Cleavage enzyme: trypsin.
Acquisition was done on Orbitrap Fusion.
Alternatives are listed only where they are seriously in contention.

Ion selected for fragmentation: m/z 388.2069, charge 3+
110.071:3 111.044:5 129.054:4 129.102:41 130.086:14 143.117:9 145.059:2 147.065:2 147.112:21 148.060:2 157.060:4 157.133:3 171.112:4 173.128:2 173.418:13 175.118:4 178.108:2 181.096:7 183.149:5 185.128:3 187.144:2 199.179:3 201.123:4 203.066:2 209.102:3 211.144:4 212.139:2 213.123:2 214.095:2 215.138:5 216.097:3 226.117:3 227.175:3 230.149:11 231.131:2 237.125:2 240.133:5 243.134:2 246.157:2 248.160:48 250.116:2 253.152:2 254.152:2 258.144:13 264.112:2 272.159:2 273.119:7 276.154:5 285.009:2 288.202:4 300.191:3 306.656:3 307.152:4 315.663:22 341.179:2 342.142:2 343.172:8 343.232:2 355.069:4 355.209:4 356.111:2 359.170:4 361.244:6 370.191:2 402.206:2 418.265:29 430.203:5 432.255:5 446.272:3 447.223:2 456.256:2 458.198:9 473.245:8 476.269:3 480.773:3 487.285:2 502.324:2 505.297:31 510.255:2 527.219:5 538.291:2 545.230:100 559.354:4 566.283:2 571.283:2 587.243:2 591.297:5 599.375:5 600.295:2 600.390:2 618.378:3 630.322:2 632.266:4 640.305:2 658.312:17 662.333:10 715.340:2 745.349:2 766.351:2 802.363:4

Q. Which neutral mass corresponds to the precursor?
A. Neutral mass: 1161.599 Da; formula: (m/z − 1.00728) × 3.

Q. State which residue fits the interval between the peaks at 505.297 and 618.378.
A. Here the gap is 113.081, a match for leucine or isoleucine (L/I) with its residue mass of 113.084.

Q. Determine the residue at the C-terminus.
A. Lysine [K].

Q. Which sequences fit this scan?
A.
1. SDRADLSGITK, very high, 99%

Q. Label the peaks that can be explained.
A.
ion	m/z
y1-H2O	129.102
y1-NH3	130.086
internal GI-CO	143.117
internal SG	145.059
y1	147.112
internal GI	171.112
internal IT-CO	187.144
y4-NH3++	201.123
b2	203.066
internal IT	215.138
y2-H2O	230.149
y2-NH3	231.131
internal LSG-H2O	240.133
y2	248.160
y5++	253.152
internal GIT-H2O	254.152
internal LSG	258.144
b5-H2O++	264.112
internal GIT	272.159
b5++	273.119
b3-NH3	342.142
internal DRA	343.172
y3-H2O	343.232
b3	359.170
y3	361.244
a4	402.206
y4	418.265
b4	430.203
internal RADL	456.256
internal DRAD	458.198
y9++	480.773
y5-H2O	487.285
y5	505.297
b5-H2O	527.219
y10++	538.291
b5	545.230
y6	618.378
a6	630.322
b6-H2O	640.305
b6	658.312
b7	745.349
b8	802.363

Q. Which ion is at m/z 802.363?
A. m/z 802.363, ion b8, the first 8 residues (SDRADLSG), charge 1+.

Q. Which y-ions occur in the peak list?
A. y1, y2, y3, y4, y5, y6, y9 and y10.